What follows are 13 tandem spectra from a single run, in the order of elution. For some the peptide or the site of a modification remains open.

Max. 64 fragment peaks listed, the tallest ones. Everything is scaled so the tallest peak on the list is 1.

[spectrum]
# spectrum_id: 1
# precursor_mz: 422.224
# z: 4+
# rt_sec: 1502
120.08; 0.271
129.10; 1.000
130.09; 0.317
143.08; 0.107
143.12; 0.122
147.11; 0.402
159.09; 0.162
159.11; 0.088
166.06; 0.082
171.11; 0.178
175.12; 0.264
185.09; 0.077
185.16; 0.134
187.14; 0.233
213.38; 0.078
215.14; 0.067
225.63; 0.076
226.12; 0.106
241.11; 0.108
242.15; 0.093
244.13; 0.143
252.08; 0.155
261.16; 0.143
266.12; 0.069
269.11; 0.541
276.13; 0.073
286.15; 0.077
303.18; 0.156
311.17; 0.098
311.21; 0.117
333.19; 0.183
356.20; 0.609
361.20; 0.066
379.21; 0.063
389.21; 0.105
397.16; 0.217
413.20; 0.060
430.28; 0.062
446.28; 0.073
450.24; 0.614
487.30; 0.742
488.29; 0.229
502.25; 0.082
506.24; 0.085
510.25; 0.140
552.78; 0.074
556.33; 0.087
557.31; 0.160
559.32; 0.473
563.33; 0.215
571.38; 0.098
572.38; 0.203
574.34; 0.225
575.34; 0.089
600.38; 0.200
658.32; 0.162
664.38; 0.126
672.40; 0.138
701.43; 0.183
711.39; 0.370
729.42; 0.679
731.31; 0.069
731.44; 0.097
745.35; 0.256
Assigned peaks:
y1 +R: 175.12
y2 +Q: 303.18
y3 +F: 450.24
y3^2: 225.63
y4 +L: 563.33
y5 +T: 664.38
y2-17: 286.15
b10-18^2: 502.25
b11-18^2: 552.78
imm(F): 120.08
What it could be:
* VKGPHGNETTTLFQR at M+1 [85%]
Order not shown by the fragments: V1-T10

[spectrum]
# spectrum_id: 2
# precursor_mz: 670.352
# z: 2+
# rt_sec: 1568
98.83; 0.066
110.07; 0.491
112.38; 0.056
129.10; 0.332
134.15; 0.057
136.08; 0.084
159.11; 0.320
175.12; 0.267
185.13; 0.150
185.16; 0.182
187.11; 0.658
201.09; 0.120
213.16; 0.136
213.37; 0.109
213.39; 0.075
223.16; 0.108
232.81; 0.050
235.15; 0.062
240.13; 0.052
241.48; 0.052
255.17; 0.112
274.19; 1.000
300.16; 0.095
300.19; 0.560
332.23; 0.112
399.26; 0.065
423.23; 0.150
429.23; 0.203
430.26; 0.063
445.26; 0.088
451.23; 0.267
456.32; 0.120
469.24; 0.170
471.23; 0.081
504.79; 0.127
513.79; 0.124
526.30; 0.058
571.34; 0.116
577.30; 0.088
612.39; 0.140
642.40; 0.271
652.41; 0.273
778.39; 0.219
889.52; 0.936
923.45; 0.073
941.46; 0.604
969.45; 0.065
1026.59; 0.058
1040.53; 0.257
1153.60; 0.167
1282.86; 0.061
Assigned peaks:
y3 +KGK: 332.23
y7: 778.39
y8 +Y: 941.46
y8^2: 471.23
y9 +V: 1040.53
y10 +L: 1153.60
y10^2: 577.30
b2 +SV: 187.11
b3 +L: 300.19
b4 +V: 399.26
y1-18: 129.10
y8-18: 923.45
a2: 159.11
imm(Y): 136.08
What it could be:
* SVLVYTESEKGK [70%]

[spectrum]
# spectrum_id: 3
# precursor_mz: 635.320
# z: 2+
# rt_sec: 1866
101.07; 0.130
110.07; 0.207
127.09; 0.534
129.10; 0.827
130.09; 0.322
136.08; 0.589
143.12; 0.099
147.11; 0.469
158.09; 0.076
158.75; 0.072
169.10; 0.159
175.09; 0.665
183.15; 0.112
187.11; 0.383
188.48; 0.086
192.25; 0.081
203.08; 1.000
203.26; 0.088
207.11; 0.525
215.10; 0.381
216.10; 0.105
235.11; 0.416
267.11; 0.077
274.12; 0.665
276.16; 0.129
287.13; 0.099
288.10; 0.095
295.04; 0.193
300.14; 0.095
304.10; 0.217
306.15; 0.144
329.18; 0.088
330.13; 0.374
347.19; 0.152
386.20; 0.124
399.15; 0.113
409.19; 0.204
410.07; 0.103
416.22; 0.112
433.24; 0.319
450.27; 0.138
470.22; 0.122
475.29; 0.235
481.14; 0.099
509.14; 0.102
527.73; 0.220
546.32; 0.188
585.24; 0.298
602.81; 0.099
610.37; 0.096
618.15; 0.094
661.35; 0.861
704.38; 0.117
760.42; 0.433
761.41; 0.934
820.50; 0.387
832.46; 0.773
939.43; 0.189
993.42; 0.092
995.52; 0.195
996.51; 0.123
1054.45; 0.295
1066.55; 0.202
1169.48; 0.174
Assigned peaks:
y1 +K: 147.11
y4 +TNA: 433.24
y5 +I: 546.32
y8 +GSA: 761.41
y9 +A: 832.46
y10 +Y: 995.52
y11 +A: 1066.55
b2 +AM: 203.08
b3 +A: 274.12
y1-18: 129.10
y1-17: 130.09
y4-17: 416.22
a2: 175.09
internal AGS: 216.10
internal TNA: 287.13
internal AYA: 306.15
internal ITN: 329.18
imm(Y): 136.08
What it could be:
* AMAYAGSAITNAK at M+1 [99%]
Order not shown by the fragments: A1-M2, G6-A8, T10-A12

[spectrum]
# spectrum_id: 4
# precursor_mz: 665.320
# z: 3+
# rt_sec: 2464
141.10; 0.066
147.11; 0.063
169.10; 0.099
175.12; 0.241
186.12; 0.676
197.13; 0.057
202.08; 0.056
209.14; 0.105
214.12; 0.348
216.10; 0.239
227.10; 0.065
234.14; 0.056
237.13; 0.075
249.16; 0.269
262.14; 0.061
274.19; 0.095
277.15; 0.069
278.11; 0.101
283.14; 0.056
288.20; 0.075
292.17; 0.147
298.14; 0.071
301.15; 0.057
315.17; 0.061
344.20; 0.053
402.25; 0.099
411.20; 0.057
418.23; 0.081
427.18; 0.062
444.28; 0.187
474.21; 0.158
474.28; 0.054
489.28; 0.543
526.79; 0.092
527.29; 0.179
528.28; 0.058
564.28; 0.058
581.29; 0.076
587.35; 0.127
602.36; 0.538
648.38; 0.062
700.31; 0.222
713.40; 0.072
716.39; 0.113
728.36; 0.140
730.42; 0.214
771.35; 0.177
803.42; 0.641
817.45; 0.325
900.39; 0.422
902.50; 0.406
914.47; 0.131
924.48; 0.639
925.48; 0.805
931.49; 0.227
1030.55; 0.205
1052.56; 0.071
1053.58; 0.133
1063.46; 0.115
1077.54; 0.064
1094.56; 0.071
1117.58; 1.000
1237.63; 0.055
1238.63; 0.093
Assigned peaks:
y1 +R: 175.12
y2 +L: 288.20
y3 +N: 402.25
y4 +S: 489.28
y5 +L: 602.36
y6 +Q: 730.42
y7 +S: 817.45
y8 +N: 931.49
y9 +Y: 1094.56
b6: 700.31
b7 +A: 771.35
b8 +E: 900.39
b9 +Y: 1063.46
y6-17: 713.40
y8-17: 914.47
y9-17: 1077.54
internal LSN: 315.17
internal DPE[+14.0157]A: 427.18
What it could be:
* KESDPE[+14.0157]AEYNSQLSNLR [40%]
* KE[+14.0157]SDPEAEYNSQLSNLR [40%]
* KESD[+14.0157]PEAEYNSQLSNLR [10%]
The peaks do not settle the modification site.
Protein match: chorismate mutase (SAMN05192540_0382, A0A1H4JHV5)

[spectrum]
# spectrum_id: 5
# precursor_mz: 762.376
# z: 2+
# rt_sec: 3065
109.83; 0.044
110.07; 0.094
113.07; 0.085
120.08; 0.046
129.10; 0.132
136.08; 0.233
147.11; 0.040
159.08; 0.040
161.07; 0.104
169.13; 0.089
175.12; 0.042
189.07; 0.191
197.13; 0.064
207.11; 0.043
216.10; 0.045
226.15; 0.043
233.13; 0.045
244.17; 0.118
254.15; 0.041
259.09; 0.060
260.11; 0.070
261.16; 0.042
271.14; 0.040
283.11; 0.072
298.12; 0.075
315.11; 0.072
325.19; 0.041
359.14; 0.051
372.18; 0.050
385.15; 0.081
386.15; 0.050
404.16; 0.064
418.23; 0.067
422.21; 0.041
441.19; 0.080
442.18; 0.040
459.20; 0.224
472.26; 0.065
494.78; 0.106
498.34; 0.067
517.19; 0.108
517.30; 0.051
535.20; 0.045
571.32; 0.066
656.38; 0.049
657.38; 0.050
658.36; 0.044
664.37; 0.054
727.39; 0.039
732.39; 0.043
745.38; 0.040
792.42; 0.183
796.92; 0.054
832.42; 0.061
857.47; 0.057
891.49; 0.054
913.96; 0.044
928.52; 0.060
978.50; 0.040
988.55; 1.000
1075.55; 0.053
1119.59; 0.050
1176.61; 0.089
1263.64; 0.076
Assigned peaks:
y1 +K: 147.11
y2 +P: 244.17
y4 +SS: 418.23
y5 +V: 517.30
y6 +F: 664.37
y8 +GA: 792.42
y9 +V: 891.49
y10 +P: 988.55
y10^2: 494.78
y11 +M: 1119.59
y12 +G: 1176.61
y13 +S: 1263.64
b2 +GM: 189.07
b3 +A: 260.11
b5 +SG: 404.16
b6 +M: 535.20
y1-18: 129.10
y2-18: 226.15
b5-18: 386.15
b6-18: 517.19
a2: 161.07
internal AS: 159.08
internal PV-28: 169.13
internal PV: 197.13
internal ASG: 216.10
internal PVG: 254.15
internal PVGA: 325.19
internal PVGAF: 472.26
internal PVGAFV: 571.32
imm(F): 120.08
What it could be:
* GMASGMPVGAFVSSPK at M+1 [99%]
Order not shown by the fragments: G1-M2, G9-A10

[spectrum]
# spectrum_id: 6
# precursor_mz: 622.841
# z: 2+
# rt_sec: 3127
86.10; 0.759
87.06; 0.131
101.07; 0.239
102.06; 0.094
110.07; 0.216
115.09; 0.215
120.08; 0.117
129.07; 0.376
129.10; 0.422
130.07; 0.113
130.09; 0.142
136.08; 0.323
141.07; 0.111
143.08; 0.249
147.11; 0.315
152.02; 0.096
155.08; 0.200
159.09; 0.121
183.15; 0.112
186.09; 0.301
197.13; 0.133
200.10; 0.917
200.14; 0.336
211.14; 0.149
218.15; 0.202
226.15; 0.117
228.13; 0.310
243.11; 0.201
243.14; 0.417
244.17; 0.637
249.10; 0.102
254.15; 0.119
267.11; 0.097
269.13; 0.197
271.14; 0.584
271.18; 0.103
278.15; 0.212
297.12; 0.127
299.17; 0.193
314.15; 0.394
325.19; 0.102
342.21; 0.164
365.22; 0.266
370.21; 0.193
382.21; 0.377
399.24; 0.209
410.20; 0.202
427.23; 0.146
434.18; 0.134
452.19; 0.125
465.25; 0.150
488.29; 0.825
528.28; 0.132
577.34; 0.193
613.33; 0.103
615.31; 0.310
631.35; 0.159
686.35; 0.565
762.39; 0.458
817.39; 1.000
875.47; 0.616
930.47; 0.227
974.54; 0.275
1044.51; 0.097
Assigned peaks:
y1 +K: 147.11
y2 +M: 278.15
y4 +PI: 488.29
y5 +E[+14.0157]: 631.35
y6 +M: 762.39
y7 +I: 875.47
y8 +V: 974.54
b2 +AA: 143.08
b3 +G: 200.10
b4 +A: 271.14
b5 +V: 370.21
y1-18: 129.10
y1-17: 130.09
y5-18: 613.33
a2: 115.09
a4: 243.14
a5: 342.21
internal GAV: 228.13
internal AGAV: 299.17
imm(L/I): 86.10
What it could be:
* AAGAVIME[+14.0157]PIMK [90%]
Protein match: Elongation factor G (fusA, A0A1H4N8W1)
Order not shown by the fragments: P9-I10

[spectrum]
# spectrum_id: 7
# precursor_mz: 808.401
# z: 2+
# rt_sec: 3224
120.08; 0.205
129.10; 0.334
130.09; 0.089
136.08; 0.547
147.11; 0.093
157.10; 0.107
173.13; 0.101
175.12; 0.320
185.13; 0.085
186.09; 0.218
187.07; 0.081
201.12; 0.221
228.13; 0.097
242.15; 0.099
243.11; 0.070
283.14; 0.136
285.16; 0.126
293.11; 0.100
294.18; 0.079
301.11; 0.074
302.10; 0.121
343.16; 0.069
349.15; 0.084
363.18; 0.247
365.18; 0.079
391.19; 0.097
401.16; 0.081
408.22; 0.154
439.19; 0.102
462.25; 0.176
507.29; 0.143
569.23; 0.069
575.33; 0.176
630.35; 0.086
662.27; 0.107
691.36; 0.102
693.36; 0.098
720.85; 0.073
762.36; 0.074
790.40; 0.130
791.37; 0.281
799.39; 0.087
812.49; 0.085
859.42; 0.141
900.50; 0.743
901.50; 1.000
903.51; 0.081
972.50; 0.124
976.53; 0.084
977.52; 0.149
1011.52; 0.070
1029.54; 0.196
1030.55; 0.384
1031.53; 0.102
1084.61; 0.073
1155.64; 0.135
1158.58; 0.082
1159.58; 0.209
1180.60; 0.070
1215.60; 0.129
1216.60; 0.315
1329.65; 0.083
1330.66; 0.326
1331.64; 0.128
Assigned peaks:
y1 +R: 175.12
y3 +GM: 363.18
y4 +V: 462.25
y5 +I: 575.33
y8 +PID: 900.50
y9 +E: 1029.54
y10 +E: 1158.58
y11 +G: 1215.60
y12 +N: 1329.65
b2 +VG: 157.10
b3 +Q: 285.16
y9-18: 1011.52
y13-17^2: 720.85
b5-17: 439.19
a2: 129.10
internal NGE: 301.11
y8 iso1: 901.50
y9 iso1: 1030.55
y10 iso1: 1159.58
y11 iso1: 1216.60
y12 iso1: 1330.66
What it could be:
* VGQNGEEPIDIVGMR at M+2 [98%]
Order not shown by the fragments: V1-G2, P8-D10, G13-M14

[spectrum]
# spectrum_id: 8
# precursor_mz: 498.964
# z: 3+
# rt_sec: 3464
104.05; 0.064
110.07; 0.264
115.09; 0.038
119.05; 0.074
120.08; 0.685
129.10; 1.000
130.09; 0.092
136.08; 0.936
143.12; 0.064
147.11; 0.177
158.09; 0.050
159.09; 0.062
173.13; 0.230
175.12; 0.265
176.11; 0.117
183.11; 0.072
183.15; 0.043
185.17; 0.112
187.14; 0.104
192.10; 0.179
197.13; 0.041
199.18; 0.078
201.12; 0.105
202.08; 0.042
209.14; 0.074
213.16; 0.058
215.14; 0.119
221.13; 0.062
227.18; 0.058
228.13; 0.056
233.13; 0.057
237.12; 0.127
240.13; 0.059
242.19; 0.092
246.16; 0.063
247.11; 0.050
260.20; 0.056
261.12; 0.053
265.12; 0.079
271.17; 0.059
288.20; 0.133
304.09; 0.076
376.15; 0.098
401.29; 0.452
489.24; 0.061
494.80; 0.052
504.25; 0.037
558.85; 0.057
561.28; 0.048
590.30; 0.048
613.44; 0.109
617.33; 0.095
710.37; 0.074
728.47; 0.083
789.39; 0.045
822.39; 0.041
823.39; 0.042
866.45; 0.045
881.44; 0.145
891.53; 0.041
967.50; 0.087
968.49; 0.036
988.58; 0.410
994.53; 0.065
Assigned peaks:
y1 +R: 175.12
y2 +I: 288.20
y3 +L: 401.29
y5 +IV: 613.44
y6 +D: 728.47
y7 +Y: 891.53
y8 +P: 988.58
y8^2: 494.80
y9^2 +K: 558.85
b2 +YT: 265.12
b7: 881.44
b8 +I: 994.53
y1-17: 158.09
y2-17: 271.17
b2-18: 247.11
a2: 237.12
internal PYD: 376.15
internal KPYD: 504.25
imm(Y): 136.08
What it could be:
* YTLKPYDIVLIR at M+1 [99%]
Order not shown by the fragments: Y1-T2

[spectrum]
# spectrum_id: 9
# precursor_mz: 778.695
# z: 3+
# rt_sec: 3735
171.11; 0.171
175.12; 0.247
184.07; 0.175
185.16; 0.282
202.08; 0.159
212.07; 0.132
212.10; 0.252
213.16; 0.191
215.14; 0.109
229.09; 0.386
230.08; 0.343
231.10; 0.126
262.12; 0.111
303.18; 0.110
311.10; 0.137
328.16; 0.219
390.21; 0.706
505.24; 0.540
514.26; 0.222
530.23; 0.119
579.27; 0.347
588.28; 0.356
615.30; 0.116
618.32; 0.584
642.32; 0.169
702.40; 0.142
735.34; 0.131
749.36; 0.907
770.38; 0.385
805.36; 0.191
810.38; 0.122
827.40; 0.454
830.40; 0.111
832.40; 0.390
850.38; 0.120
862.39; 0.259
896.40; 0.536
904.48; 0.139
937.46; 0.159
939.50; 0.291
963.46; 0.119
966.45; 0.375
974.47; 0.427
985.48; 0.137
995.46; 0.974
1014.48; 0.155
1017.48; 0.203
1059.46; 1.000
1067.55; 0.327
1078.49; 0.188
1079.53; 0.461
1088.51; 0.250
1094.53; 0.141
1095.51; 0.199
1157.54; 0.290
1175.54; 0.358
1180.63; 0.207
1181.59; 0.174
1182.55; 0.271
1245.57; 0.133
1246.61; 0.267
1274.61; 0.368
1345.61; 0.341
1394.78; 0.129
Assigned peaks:
y1 +R: 175.12
y3 +GA: 303.18
y4 +S: 390.21
y5 +D: 505.24
y6 +L: 618.32
y7 +M: 749.36
y8 +M[+15.9949]: 896.40
y9 +Y: 1059.46
y9^2: 530.23
y11 +SV: 1245.57
b4: 514.26
b5 +Q: 642.32
b6 +Q: 770.38
b7 +G: 827.40
b8 +F: 974.47
b9 +N: 1088.51
b10 +S: 1175.54
b10^2: 588.28
b11 +V: 1274.61
y8-64: 832.40
y9-64: 995.46
y10-64: 1094.53
b7-17: 810.38
b10-18: 1157.54
b10-18^2: 579.27
a11: 1246.61
internal NS-18: 184.07
internal NS: 202.08
internal FN: 262.12
What it could be:
* IREDQQGFNSVYM[+15.9949]MLDSGAR at M+1 [98%]
Order not shown by the fragments: I1-D4, G18-A19

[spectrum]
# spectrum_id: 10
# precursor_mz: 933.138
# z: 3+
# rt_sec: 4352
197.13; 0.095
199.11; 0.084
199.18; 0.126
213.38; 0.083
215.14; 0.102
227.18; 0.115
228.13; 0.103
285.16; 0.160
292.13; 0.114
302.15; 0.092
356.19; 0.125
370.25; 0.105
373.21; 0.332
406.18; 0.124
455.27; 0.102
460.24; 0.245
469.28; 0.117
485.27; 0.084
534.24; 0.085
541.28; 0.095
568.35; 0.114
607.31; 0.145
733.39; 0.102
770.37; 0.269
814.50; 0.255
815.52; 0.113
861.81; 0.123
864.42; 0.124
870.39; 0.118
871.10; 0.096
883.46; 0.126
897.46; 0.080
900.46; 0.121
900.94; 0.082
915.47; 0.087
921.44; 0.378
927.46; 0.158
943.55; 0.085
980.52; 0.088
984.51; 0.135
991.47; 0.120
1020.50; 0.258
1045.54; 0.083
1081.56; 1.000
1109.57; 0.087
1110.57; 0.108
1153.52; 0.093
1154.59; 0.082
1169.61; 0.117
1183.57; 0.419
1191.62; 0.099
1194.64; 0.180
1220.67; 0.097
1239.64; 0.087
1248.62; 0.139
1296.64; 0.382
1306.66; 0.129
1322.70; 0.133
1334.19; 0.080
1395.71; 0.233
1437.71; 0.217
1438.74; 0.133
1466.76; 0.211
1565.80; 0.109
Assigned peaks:
y3 +PEK: 373.21
y4 +S: 460.24
y5 +F: 607.31
y6 +Y: 770.37
y7 +I: 883.46
y8 +T: 984.51
y9 +P: 1081.56
y9^2: 541.28
y10 +L: 1194.64
y11 +Q: 1322.70
y12 +N[+0.9840]: 1437.71
y13 +K: 1565.80
y17^2: 1045.54
y18^2 +Q: 1109.57
b3 +MGI: 302.15
b7: 870.39
internal GIN: 285.16
internal KN[+0.9840]QL: 485.27
What it could be:
* MGINYQYITFKN[+0.9840]QLPTIYFSPEK at M+1 [85%]
Order not shown by the fragments: M1-I3, N4-Y5, I8-F10, P21-K23

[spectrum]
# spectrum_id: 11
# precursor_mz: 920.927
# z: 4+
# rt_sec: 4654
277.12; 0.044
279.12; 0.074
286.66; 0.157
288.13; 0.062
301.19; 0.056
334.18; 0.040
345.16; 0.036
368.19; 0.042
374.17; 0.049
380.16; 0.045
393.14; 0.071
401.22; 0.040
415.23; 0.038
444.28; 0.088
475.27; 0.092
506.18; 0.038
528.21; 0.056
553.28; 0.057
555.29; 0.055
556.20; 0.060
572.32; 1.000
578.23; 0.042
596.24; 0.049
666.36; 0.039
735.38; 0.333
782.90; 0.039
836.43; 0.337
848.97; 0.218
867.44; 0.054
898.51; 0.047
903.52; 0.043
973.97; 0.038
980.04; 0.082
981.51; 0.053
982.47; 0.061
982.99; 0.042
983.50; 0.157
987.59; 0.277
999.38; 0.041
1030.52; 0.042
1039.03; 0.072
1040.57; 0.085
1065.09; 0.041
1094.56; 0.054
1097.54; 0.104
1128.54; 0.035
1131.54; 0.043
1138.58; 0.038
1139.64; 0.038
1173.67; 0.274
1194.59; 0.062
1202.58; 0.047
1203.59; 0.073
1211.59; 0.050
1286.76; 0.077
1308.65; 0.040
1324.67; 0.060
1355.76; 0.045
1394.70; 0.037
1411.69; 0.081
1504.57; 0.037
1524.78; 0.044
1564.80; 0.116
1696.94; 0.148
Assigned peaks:
y4: 475.27
y5 +P: 572.32
y5^2: 286.66
y6 +Y: 735.38
y6^2: 368.19
y7 +T: 836.43
y8 +F: 983.50
y9 +N: 1097.54
y11 +NL: 1324.67
y12 +S: 1411.69
y13 +L: 1524.78
y18^2: 1039.03
b2 +MF: 279.12
b3 +T: 380.16
b5 +TD: 596.24
b13: 1504.57
y5-17: 555.29
y17-17^2: 973.97
y18-17^2: 1030.52
y21-17^2: 1194.59
b5-18: 578.23
internal FE: 277.12
What it could be:
* MFTTDMNSAFENDVISNTHLSNLNFTYPSVNR at M+1 [80%]
* MFTTDMNSAFEN[+0.9840]DVISNTHLSNLNFTYPSVNR [15%]
A deamidated peptide is hard to tell from a heavier isotope of the unmodified one.

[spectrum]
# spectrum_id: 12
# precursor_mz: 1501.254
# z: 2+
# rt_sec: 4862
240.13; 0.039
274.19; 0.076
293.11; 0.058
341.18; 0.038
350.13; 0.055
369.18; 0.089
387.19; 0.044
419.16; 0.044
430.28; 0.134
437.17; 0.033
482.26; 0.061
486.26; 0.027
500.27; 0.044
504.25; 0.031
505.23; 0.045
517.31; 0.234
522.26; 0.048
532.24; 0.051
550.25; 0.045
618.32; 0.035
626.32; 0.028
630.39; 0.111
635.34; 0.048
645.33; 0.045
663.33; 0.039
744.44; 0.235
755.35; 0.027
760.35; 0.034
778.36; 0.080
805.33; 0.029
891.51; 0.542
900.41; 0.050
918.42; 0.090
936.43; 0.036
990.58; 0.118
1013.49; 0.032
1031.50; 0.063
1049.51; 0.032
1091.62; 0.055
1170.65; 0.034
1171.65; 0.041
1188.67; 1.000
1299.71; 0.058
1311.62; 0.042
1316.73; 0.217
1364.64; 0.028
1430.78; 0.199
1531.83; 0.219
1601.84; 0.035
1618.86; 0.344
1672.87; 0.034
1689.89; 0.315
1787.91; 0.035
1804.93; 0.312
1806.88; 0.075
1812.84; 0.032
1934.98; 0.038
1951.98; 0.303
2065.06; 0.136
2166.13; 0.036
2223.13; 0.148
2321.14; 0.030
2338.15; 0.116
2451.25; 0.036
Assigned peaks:
y2 +VR: 274.19
y4 +GV: 430.28
y5 +S: 517.31
y6 +L: 630.39
y7 +N: 744.44
y8 +F: 891.51
y9 +V: 990.58
y10 +T: 1091.62
y11 +P: 1188.67
y12 +Q: 1316.73
y13 +N: 1430.78
y14 +T: 1531.83
y15 +S: 1618.86
y16 +A: 1689.89
y17 +D: 1804.93
y18 +F: 1951.98
y19 +L: 2065.06
y20 +T: 2166.13
y21 +G: 2223.13
y22 +D: 2338.15
y23 +L: 2451.25
b2 +YE: 293.11
b3 +G: 350.13
b4 +S: 437.17
b5 +L: 550.25
b6 +L: 663.33
b7 +D: 778.36
b9 +GT: 936.43
b10 +L: 1049.51
b12 +FD: 1311.62
b17: 1812.84
y11-18: 1170.65
y11-17: 1171.65
y12-17: 1299.71
y15-17: 1601.84
y16-17: 1672.87
y17-17: 1787.91
y18-17: 1934.98
y22-17: 2321.14
b4-18: 419.16
b5-18: 532.24
b6-18: 645.33
b7-18: 760.35
b9-18: 918.42
b10-18: 1031.50
b13-18: 1364.64
a5: 522.26
a6: 635.34
internal EGSL: 387.19
What it could be:
* YEGSLLDGTLFDASTNQPTVFNLSGVVR at M+1 [99%]
Order not shown by the fragments: Y1-E2, G25-V26, V27-R28

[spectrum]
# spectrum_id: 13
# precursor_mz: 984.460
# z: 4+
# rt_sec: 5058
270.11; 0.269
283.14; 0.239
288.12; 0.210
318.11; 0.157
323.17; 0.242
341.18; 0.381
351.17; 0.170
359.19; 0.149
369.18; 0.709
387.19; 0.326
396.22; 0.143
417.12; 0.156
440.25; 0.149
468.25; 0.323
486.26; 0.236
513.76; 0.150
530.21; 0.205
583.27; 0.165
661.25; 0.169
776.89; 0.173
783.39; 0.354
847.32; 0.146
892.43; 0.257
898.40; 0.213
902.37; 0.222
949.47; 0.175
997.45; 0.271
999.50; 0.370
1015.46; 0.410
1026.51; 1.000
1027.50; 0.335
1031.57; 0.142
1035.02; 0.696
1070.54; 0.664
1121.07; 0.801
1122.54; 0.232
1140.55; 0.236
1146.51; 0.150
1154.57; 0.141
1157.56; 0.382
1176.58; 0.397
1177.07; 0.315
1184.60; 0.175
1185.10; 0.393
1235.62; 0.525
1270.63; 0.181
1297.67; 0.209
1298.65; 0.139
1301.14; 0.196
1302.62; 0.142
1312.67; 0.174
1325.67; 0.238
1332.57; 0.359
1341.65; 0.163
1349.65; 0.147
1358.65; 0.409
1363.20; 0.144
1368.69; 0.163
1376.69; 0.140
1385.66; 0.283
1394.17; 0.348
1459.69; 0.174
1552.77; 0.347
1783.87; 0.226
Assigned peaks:
y6: 783.39
y9 +LED: 1140.55
y11 +GK: 1325.67
y15: 1783.87
y15^2: 892.43
y17^2 +TI: 999.50
y18^2 +A: 1035.02
y19^2 +A: 1070.54
y20^2 +T: 1121.07
y21^2 +Q: 1185.10
y22^2 +T: 1235.62
y23^2 +M: 1301.14
y24^2 +D: 1358.65
y25^2 +A: 1394.17
y26^2 +M: 1459.69
b3 +EGT: 288.12
b4 +V: 387.19
b5 +V: 486.26
b9: 902.37
b10 +L: 1015.46
b11 +M: 1146.51
b13 +AD: 1332.57
y9-18: 1122.54
y18-17^2: 1026.51
y21-17^2: 1176.58
y24-18^2: 1349.65
y25-17^2: 1385.66
b3-18: 270.11
b4-18: 369.18
b5-18: 468.25
b6-18: 583.27
b10-18: 997.45
a4: 359.19
internal MAD: 318.11
internal DADD: 417.12
What it could be:
* EGTVVDADDLMADMTQTAATISEELGKLEDYSKEEK at M+2 [99%]
Order not shown by the fragments: E1-T3, D6-D9, T20-I21, S22-L25, G26-K27, L28-D30, Y31-K36

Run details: This sample is of Maribacter sp. MAR_2009_72 origin. Conditions of this sample: strain: MAR_2009_72 (DSM 29384); material: cells; medium: HaHa_100V with 0.3 g/L casamino acids; treatment: galactose; dose: 2 g/L; time: harvest at OD600 0.25. Digestion enzyme: trypsin. Fragmentation: HCD; instrument: Q Exactive HF.